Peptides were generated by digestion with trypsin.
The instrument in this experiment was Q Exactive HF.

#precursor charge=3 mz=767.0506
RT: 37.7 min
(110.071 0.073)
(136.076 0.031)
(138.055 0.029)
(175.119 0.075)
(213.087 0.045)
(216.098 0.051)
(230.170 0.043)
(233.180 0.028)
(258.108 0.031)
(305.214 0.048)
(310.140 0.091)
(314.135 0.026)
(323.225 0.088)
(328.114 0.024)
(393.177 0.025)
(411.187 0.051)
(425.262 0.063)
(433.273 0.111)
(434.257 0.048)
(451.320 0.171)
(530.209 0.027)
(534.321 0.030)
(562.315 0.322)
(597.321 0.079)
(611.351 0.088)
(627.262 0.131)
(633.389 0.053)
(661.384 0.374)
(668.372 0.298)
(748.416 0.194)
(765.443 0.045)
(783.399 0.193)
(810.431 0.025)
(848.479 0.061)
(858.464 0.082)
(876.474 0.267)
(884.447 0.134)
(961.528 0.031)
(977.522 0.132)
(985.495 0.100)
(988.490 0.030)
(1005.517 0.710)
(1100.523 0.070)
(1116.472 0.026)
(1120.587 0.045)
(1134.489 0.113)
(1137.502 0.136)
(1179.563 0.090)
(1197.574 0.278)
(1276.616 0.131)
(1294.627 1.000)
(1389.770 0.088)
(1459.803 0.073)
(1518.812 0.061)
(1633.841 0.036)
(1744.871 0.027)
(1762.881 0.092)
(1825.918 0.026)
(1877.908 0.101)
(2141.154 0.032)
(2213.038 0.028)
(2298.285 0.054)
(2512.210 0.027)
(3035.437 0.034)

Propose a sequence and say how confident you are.
1) (tmtpro)-QEVSQEPPDTTDGC(cam)K(tmtpro) (confidence 0.99)

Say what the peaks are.
213.087 internal-PD, 216.098 internal-SQ, 258.108 internal-QE, 305.214 intact tag, 310.140 internal-PPD, 314.135 internal-PDT, 411.187 internal-PPDT, 433.273 b1, 451.320 y1, 530.209 internal-PDTTD, 534.321 a2, 562.315 b2, 611.351 y2, 627.262 internal-PPDTTD, 633.389 a3, 661.384 b3, 668.372 y3, 748.416 b4, 783.399 y4, 848.479 a5, 858.464 b5-18, 876.474 b5, 884.447 y5, 977.522 a6, 985.495 y6, 988.490 b6-17, 1005.517 b6, 1100.523 y7, 1179.563 y8-18, 1197.574 y8, 1276.616 y9-18, 1294.627 y9

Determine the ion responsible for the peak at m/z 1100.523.
Ion: y7. m/z: 1100.523. Corresponds to the last 7 residues (DTTDGCK), charge 1+.

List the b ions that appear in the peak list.
b1, b2, b3, b4, b5 and b6.

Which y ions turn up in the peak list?
y1, y2, y3, y4, y5, y6, y7, y8 and y9.